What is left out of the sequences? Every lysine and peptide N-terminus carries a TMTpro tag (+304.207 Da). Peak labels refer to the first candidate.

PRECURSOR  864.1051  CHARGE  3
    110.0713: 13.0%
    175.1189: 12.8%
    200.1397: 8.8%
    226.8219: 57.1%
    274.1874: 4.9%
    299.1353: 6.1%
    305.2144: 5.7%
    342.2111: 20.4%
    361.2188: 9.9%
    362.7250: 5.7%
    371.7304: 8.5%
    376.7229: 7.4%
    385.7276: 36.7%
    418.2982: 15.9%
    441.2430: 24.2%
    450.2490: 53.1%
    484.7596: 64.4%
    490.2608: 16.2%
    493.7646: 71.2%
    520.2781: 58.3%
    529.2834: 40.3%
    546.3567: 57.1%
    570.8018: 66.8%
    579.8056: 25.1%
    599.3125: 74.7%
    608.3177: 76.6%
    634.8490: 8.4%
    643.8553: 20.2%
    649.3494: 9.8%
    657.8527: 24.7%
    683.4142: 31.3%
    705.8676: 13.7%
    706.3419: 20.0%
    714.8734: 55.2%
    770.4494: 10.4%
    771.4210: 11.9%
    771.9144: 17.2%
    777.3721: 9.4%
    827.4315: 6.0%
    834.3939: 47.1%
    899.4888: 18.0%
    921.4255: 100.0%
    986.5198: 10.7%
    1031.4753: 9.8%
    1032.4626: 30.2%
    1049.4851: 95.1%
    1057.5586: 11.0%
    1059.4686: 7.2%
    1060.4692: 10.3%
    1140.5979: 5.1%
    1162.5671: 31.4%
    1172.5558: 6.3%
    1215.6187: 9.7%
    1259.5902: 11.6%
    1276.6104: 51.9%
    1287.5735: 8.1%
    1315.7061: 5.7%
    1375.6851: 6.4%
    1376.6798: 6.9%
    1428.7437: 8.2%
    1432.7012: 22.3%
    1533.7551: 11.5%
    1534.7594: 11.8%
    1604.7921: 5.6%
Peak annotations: 175.1189 y1, 274.1874 y2, 361.2188 y3, 490.2608 y4, 706.3419 y6, 777.3721 y7, 834.3939 y8, 921.4255 y9, 1049.4851 y10, 1162.5671 y11, 1276.6104 y12, 1375.6851 y13, 1432.7012 y14, 1533.7551 y15, 1604.7921 y16, 418.2982 b1, 546.3567 b2, 683.4142 b3, 342.2111 b3^2, 770.4494 b4, 385.7276 b4^2, 899.4888 b5, 450.2490 b5^2, 986.5198 b6, 493.7646 b6^2, 1057.5586 b7, 529.2834 b7^2, 579.8056 b8^2, 1215.6187 b9, 608.3177 b9^2, 657.8527 b10^2, 1428.7437 b11, 714.8734 b11^2, 771.4210 b12^2, 1031.4753 y10-H2O, 1032.4626 y10-NH3, 1259.5902 y12-NH3, 376.7229 b4-H2O^2, 441.2430 b5-H2O^2, 484.7596 b6-H2O^2, 520.2781 b7-H2O^2, 1140.5979 b8-H2O, 570.8018 b8-H2O^2, 599.3125 b9-H2O^2, 705.8676 b11-H2O^2, 110.0713 H immonium, 305.2144 tag ion, 1376.6798 y13 iso1, 1534.7594 y15 iso1
Top candidate: LQHSESATGVNIQSGASEESVR
Estimated confidence: secure
PTMs: only the fixed ones; Formula: C100[13C]7H177N31[15N]2O41; Monoisotopic mass: 2589.2955 Da; Error: -0.8 ppm; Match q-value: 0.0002; Taxon: Bdellovibrio bacteriovorus; Precursor neutral mass: 2589.293 Da

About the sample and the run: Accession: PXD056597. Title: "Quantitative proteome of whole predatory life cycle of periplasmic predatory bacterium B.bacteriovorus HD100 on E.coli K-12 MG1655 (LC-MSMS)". The sample is from Bdellovibrio bacteriovorus HD100. The sample: strain: HD100 and K-12 MG1655; material: cell pellet; genotype: wild type; medium: Ca/HEPES buffer. Enzymatic digestion was performed using trypsin. Acquisition instrument: Orbitrap Fusion Lumos.